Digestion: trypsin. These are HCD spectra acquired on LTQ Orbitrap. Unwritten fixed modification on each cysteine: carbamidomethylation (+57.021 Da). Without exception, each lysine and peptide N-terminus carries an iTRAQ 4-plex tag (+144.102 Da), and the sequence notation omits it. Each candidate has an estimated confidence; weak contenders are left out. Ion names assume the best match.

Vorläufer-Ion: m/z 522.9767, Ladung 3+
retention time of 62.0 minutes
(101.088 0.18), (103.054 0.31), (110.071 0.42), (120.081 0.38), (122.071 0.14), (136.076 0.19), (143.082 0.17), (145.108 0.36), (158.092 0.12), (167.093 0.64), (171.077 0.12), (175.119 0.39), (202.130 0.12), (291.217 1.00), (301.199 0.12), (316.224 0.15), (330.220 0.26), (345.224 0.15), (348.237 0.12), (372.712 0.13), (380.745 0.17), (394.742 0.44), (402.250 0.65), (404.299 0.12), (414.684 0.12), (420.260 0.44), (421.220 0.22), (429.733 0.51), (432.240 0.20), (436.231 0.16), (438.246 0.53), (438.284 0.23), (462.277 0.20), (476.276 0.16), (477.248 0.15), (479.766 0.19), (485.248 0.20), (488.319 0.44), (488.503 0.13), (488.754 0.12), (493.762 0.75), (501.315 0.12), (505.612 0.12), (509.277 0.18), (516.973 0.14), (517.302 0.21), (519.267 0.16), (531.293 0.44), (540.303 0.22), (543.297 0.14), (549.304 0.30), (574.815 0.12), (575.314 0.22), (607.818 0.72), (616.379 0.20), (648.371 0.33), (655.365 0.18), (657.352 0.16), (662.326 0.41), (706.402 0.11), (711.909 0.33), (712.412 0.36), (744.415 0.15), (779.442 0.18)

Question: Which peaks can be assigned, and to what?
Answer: 175.119 = y1 +R, 488.319 = y4 +SLI, 616.379 = y5 +Q, 779.442 = y6 +Y, 519.267 = y8²⁺ +EE, 655.365 = y9²⁺ +K, 330.220 = b3²⁺ +LKE, 394.742 = b4²⁺ +E, 476.276 = b5²⁺ +Y, 540.303 = b6²⁺ +Q, 158.092 = y1-NH3, 531.293 = b6-H2O²⁺, 574.815 = b7-H2O²⁺, 516.973 = precursor-H2O³⁺, 517.302 = precursor-NH3³⁺, 136.076 = immonium Y, 145.108 = whole tag

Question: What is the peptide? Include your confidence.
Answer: LKEEYQSLIR, 0.99

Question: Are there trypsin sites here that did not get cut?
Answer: Cleavage was missed after K2, for a total of 1.

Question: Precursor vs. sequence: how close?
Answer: Calc. m/z 522.9746, error +3.9 ppm.